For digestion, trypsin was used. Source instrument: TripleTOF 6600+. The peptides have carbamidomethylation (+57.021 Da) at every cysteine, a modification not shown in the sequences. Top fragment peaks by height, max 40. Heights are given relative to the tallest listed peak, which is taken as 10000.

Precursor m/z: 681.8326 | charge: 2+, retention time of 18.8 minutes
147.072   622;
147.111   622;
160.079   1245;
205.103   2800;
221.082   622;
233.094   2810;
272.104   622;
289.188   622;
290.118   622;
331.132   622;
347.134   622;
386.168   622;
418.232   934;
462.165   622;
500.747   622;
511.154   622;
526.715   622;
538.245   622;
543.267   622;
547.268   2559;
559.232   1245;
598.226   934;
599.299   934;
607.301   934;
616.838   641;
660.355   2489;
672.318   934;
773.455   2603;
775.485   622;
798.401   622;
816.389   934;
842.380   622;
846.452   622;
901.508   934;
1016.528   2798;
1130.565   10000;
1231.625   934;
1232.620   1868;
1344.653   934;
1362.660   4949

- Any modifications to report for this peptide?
  No, none.

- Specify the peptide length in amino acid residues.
  Number of residues: 13.

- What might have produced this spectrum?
  MTGGDQLLEEAAK
Assignment confidence: near certain

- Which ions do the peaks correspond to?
  147.111 -> y(1), 205.103 -> a(2), 233.094 -> b(2), 272.104 -> b(3)-H2O, 289.188 -> y(3), 290.118 -> b(3), 347.134 -> b(4), 418.232 -> y(4), 462.165 -> b(5), 547.268 -> y(5), 607.301 -> y(12)-H2O++, 660.355 -> y(6), 773.455 -> y(7), 816.389 -> b(8), 901.508 -> y(8), 1016.528 -> y(9), 1130.565 -> y(11), 1231.625 -> y(12), 1362.660 -> prec

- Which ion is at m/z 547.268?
  For m/z 547.268, the assignment is y(5): the last 5 residues (EEAAK), charge 1+.

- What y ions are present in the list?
  y1, y3, y4, y5, y6, y7, y8, y9, y11 and y12.